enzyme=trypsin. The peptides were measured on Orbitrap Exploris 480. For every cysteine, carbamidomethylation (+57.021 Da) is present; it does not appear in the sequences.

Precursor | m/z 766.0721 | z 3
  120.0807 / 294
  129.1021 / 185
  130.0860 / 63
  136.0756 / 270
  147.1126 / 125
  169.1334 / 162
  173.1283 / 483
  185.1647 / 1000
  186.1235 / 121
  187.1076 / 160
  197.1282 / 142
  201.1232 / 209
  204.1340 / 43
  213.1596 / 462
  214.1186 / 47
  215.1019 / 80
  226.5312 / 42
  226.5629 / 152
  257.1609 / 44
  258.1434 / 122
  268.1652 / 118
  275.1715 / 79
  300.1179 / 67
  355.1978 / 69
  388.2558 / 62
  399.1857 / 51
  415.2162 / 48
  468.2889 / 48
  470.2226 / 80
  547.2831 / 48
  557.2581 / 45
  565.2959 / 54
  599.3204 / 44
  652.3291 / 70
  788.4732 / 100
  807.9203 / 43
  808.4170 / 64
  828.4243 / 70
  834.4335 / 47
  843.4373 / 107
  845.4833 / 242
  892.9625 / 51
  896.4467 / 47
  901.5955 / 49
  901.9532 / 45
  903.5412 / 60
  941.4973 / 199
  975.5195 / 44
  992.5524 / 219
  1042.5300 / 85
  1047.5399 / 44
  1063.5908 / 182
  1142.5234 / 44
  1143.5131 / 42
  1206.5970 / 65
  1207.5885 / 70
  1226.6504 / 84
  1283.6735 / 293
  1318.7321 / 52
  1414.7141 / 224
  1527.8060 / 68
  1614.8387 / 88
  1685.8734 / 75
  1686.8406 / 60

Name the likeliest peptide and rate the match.
VLSDPVASLMGYAFGGTNKLQK, 99%

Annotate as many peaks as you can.
ion	m/z
imm. F	120.0807
y(1)-H2O	129.1021
y(1)-NH3	130.0860
imm. Y	136.0756
y(1)	147.1126
int(PV-CO)	169.1334
int(LS-CO)	173.1283
a(2)	185.1647
int(PV)	197.1282
int(LS)	201.1232
b(2)	213.1596
y(2)-H2O	257.1609
y(2)-NH3	258.1434
int(PVA)	268.1652
y(2)	275.1715
int(SDP)	300.1179
int(PVAS)	355.1978
y(3)	388.2558
int(SDPV)	399.1857
b(4)	415.2162
int(PVASLM)	599.3204
y(15)++	807.9203
y(15)++ isotope	808.4170
y(16)-H2O++	834.4335
y(16)++	843.4373
y(8)	845.4833
y(18)++	941.4973
y(9)-NH3	975.5195
y(9)	992.5524
y(20)++	1042.5300
y(10)	1063.5908
y(11)	1226.6504
y(12)	1283.6735
y(13)	1414.7141
y(14)	1527.8060
y(15)	1614.8387
y(16)	1685.8734

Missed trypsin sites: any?
1 in total, after K19.